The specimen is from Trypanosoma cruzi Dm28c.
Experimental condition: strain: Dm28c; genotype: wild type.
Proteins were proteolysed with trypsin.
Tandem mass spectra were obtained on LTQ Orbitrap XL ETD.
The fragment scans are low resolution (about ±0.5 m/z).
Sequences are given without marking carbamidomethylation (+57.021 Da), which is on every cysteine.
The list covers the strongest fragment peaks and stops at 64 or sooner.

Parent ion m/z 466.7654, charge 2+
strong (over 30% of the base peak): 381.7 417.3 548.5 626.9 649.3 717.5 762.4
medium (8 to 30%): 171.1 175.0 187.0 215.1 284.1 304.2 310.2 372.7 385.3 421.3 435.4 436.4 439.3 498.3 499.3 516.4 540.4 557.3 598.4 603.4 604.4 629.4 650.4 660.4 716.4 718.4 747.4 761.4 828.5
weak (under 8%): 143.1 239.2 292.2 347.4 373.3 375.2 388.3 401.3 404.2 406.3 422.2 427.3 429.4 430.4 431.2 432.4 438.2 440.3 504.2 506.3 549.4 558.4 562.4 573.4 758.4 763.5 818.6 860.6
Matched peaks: 143.1 a2; 171.1 b2; 175.0 y1; 284.1 b3; 304.2 y2; 381.7 y6 2+; 385.3 b4; 417.3 y3; 438.2 y7 2+; 498.3 b5-H2O; 516.4 b5; 548.5 y4; 549.4 y4 isotope; 629.4 b6; 649.3 y5; 650.4 y5 isotope; 758.4 b7; 762.4 y6; 763.5 y6 isotope
Peptide candidates:
1) GLITMIER - 0.99
Mods: none | Molecular formula: C40H73N11O12S | Theoretical neutral mass: 931.5161 Da | Precursor error: +0.2 ppm | Intensity explained: 45% | Cleavages seen: 7 of 7 | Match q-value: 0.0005 | Species: Trypanosoma cruzi